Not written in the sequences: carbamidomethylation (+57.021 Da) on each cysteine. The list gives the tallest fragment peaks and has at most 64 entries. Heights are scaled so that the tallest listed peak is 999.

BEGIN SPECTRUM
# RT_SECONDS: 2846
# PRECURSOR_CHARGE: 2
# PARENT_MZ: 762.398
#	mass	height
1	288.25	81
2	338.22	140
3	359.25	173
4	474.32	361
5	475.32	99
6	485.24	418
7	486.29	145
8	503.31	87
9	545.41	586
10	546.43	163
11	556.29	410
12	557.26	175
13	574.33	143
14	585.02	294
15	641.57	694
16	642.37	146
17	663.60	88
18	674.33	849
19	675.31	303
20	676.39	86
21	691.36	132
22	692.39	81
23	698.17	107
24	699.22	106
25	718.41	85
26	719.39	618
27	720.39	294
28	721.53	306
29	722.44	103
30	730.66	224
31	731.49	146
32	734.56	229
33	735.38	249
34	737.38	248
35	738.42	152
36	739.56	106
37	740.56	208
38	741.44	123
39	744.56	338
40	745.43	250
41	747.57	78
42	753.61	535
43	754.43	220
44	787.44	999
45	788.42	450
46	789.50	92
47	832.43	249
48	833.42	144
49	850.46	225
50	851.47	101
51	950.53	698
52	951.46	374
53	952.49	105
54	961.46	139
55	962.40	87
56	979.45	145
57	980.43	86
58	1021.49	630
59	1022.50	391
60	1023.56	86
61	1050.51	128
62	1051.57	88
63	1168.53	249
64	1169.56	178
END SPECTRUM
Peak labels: y(2) at 288.25; y(3) at 359.25; y(4) at 474.32; y(5) at 545.41; y(6) at 674.33; y(7) at 787.44; y(8) at 950.53; y(9) at 1021.49; y(10) at 1168.53; y(10)(2+) at 585.02; y(11)(2+) at 641.57; y(12)(2+) at 698.17; b(4) at 503.31; b(5) at 574.33; b(6) at 737.38; b(7) at 850.46; b(8) at 979.45; b(9) at 1050.51; b(3)-H2O at 338.22; b(4)-H2O at 485.24; b(5)-H2O at 556.29; b(6)-H2O at 719.39; b(7)-H2O at 832.43; b(8)-H2O at 961.46; p-H2O(2+) at 753.61; b(4)-H2O M+1 at 486.29; y(5) M+1 at 546.43; b(5)-H2O M+1 at 557.26; y(6) M+1 at 675.31; b(6)-H2O M+1 at 720.39; b(6) M+1 at 738.42; y(7) M+1 at 788.42; b(7)-H2O M+1 at 833.42; b(7) M+1 at 851.47; y(8) M+1 at 951.46; b(8)-H2O M+1 at 962.40; b(8) M+1 at 980.43; y(9) M+1 at 1022.50; b(9) M+1 at 1051.57; y(10) M+1 at 1169.56
Interpretation: ELLM[Oxidation]AYLEADALR
Estimated probability: 0.90
Modifications: oxidation on M4 | Intensity explained: 77% | Bonds covered: 11 of 12 | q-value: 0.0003 | Measured neutral mass: 1522.781 Da | Specificity: one end was not made by the enzyme

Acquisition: Sample conditions: run type: standard; material: synthetic tryptic peptide pool. Tandem mass spectra were obtained on Orbitrap Fusion ETD by means of CID fragmentation. Low-resolution MS/MS; allow 0.5 m/z on fragment masses. The peptides are synthetic standards.